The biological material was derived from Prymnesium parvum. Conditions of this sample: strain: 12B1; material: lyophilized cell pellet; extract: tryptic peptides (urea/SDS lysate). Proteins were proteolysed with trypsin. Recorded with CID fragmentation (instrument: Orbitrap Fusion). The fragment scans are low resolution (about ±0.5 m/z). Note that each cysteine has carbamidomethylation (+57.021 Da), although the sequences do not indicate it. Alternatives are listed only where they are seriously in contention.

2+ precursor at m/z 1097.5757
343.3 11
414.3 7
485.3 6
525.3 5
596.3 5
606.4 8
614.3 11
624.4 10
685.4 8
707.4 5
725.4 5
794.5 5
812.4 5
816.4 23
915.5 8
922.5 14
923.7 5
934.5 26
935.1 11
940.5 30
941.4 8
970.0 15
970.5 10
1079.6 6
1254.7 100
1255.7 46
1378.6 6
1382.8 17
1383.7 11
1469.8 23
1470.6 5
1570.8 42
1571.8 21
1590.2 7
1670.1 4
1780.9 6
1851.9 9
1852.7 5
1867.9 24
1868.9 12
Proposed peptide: GVVAPTVTSQPELVMAEAAPAR, almost certain, 99%
PTMs: none; Monoisotopic mass: 2193.1464 Da; Explained intensity: 91%; Observed mass: 2193.137 Da; Order not shown by the fragments: G1-V3, P5-T6, P11-L13, P20-R22
Explained peaks: y3 (343.3) | y4 (414.3) | y5 (485.3) | y6 (614.3) | y7 (685.4) | y8 (816.4) | y9 (915.5) | y12 (1254.7) | y13 (1382.8) | y14 (1469.8) | y15 (1570.8) | y18 (1867.9) | y18 2+ (934.5) | y19 2+ (970.0) | b6 (525.3) | b7 (624.4) | b8 (725.4) | b9 (812.4) | b10 (940.5) | b14 (1378.6) | b18 (1780.9) | b19 (1851.9) | b7-H2O (606.4) | b8-H2O (707.4) | b9-H2O (794.5) | b10-H2O (922.5) | b10-H2O isotope (923.7) | b10 isotope (941.4) | y12 isotope (1255.7) | y13 isotope (1383.7) | y15 isotope (1571.8) | y18 isotope (1868.9)